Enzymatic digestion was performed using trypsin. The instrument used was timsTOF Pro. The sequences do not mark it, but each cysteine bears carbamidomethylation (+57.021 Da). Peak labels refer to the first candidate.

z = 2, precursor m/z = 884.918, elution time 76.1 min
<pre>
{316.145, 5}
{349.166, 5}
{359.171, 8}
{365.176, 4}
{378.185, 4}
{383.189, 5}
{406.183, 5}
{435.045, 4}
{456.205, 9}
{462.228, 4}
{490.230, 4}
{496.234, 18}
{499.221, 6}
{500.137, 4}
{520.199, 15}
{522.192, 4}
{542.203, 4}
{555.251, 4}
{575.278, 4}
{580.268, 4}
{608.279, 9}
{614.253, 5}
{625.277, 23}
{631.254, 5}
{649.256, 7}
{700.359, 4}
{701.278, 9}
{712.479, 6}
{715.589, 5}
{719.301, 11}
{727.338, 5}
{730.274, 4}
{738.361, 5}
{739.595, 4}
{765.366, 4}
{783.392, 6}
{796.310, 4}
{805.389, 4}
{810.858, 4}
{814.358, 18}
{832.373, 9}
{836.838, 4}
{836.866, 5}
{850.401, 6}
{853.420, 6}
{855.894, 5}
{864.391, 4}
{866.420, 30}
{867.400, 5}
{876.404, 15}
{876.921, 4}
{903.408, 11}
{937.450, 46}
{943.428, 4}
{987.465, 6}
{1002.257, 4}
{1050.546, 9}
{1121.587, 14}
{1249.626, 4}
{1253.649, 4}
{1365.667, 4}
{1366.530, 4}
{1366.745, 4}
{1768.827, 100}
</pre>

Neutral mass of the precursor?
1767.821 Da, calculated as (m/z − 1.00728) × 2.

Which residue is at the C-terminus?
Residue: lysine (K).

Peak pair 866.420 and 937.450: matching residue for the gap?
A gap of 71.030 fits alanine (A), residue mass 71.037.

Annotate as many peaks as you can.
y3 +SDK = 349.166; y4 +F = 496.234; y5 +E = 625.277; y6 +L = 738.361; y7 +Q = 866.420; y8 +A = 937.450; y9 +L = 1050.546; y10 +A = 1121.587; y11 +Q = 1249.626; b5 = 520.199; b7 +QA = 719.301; b8 +L = 832.373; b9 +A = 903.408; b5-CH4SO = 456.205; b7-H2O = 701.278; b8-H2O = 814.358; prec-NH3++ = 876.404; prec = 1768.827; internal-SID = 316.145

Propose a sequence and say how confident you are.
{"GM[Oxidation]SIDQALAQLEFSDK": "99%"}

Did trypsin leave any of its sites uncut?
None were missed.

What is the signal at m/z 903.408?
m/z 903.408 corresponds to b9, i.e. the first 9 residues (GMSIDQALA), charge 1+.